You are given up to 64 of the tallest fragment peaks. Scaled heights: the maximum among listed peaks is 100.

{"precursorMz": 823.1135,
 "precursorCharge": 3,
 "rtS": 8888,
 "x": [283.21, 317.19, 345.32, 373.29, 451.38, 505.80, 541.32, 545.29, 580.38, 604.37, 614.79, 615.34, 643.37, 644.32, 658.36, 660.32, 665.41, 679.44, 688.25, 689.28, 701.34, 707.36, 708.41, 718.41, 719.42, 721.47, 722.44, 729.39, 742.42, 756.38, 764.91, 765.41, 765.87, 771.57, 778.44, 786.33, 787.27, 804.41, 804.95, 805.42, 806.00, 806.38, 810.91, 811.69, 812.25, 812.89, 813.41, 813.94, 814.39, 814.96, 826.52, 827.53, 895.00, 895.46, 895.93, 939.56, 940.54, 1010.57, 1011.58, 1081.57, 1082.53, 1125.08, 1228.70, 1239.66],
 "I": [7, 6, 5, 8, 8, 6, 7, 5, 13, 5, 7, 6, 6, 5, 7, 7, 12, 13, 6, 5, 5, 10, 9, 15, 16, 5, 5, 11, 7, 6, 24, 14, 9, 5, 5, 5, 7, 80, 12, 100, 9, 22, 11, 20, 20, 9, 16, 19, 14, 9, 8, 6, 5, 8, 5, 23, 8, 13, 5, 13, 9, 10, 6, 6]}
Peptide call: unknown
Neutral mass: 2466.319 Da

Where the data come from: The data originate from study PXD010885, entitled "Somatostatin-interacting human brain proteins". The biological material was derived from Homo sapiens. The sample: material: brain frontal lobe extract; clinical group: non-dementia postmortem; extract: streptavidin affinity capture eluate with biotinylated somatostatin peptide baits; mixed baits: SST28, SST14, SST14Δ7–10 control. The sample was digested using trypsin. MS/MS on Orbitrap Fusion ETD, fragmentation by CID. Fragment tolerance: 0.5 m/z.